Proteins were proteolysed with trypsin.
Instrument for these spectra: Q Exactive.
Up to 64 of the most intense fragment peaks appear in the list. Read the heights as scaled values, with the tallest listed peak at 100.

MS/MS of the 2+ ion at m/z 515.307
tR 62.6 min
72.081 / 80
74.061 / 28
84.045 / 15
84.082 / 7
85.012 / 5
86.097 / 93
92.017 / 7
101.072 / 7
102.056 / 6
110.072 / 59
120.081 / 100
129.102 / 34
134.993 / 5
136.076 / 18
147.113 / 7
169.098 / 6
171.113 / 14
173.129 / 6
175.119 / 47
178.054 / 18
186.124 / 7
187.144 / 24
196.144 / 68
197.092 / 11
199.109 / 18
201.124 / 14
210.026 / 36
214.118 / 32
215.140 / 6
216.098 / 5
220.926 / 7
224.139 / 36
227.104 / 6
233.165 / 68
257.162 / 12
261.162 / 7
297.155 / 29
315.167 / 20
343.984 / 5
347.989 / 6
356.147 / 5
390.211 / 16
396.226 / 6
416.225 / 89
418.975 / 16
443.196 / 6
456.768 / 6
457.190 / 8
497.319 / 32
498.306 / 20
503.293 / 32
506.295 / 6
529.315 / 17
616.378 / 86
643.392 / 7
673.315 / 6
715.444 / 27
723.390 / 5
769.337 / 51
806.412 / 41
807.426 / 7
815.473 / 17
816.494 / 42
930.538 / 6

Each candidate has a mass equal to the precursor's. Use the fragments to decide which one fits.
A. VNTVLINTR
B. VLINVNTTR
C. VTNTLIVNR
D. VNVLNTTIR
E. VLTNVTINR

A, VNTVLINTR. Matches among the b and y ions: 9 for A, 2 for B, 5 for C, 4 for D and 3 for E.

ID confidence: very high, 99%
Peaks accounted for: 72.081 -> immonium V; 74.061 -> immonium T; 86.097 -> immonium L/I; 175.119 -> y1; 186.124 -> a2; 197.092 -> b2-NH3; 214.118 -> b2; 297.155 -> b3-H2O; 315.167 -> b3; 390.211 -> y3; 396.226 -> b4-H2O; 456.768 -> y8-H2O++; 503.293 -> y4; 616.378 -> y5; 715.444 -> y6; 816.494 -> y7; 930.538 -> y8